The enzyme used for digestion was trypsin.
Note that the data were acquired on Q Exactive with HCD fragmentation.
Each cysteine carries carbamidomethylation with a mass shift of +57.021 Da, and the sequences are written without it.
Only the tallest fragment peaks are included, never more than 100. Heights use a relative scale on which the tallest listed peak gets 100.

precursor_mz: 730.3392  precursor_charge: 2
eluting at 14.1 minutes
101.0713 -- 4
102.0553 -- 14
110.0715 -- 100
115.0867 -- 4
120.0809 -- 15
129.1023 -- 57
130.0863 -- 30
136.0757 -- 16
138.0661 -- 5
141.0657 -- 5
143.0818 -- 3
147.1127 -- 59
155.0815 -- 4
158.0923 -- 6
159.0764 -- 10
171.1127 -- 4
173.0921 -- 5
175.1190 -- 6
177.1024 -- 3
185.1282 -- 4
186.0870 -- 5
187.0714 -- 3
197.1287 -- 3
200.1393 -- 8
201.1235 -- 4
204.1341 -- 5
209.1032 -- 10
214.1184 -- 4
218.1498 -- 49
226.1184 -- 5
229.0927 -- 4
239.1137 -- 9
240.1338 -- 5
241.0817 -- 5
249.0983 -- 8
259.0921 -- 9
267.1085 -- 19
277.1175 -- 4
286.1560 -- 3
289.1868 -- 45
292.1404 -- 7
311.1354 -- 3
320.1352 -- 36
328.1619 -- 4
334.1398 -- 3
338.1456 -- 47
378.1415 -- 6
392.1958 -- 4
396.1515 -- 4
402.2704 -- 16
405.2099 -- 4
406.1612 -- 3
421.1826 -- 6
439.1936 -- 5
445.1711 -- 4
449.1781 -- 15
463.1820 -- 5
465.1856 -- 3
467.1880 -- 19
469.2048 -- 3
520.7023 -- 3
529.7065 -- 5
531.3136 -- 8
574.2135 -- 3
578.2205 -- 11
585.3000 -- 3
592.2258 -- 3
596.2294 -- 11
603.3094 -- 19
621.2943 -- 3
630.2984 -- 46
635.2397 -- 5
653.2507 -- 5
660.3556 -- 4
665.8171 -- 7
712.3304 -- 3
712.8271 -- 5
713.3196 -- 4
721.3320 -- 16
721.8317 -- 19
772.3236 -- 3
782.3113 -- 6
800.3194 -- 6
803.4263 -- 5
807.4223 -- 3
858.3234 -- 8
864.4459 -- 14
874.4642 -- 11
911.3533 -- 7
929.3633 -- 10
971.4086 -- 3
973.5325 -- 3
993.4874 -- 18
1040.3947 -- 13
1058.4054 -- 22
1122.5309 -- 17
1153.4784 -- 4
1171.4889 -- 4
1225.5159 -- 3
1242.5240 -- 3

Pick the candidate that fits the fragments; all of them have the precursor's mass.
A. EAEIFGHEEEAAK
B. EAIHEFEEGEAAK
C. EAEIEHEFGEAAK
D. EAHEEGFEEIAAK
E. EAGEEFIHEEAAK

Answer: D

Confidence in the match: 99%
Peaks accounted for:
147.1127	y1
218.1498	y2
289.1868	y3
402.2704	y4
531.3136	y5
660.3556	y6
807.4223	y7
864.4459	y8
993.4874	y9
1122.5309	y10
630.2984	y11^2
665.8171	y12^2
338.1456	b3
467.1880	b4
596.2294	b5
653.2507	b6
800.3194	b7
929.3633	b8
465.1856	b8^2
1058.4054	b9
529.7065	b9^2
1171.4889	b10
1242.5240	b11
129.1023	y1-H2O
130.0863	y1-NH3
200.1393	y2-H2O
201.1235	y2-NH3
621.2943	y11-H2O^2
320.1352	b3-H2O
449.1781	b4-H2O
578.2205	b5-H2O
635.2397	b6-H2O
782.3113	b7-H2O
911.3533	b8-H2O
1040.3947	b9-H2O
520.7023	b9-H2O^2
1153.4784	b10-H2O
102.0553	a1
173.0921	a2
439.1936	a4
772.3236	a7
721.3320	precursor-H2O^2
721.8317	precursor-NH3^2
115.0867	int(AA-CO)
143.0818	int(AA)
159.0764	int(EG-CO)
185.1282	int(IA)
187.0714	int(EG)
209.1032	int(AH)
239.1137	int(HE-CO)
241.0817	int(EE-H2O)
249.0983	int(HE-H2O)
259.0921	int(EE)
267.1085	int(HE)
277.1175	int(FE)
334.1398	int(EGF)
378.1415	int(HEE-H2O)
396.1515	int(HEE)
406.1612	int(FEE)
463.1820	int(EEGF)
110.0715	imm(H)
120.0809	imm(F)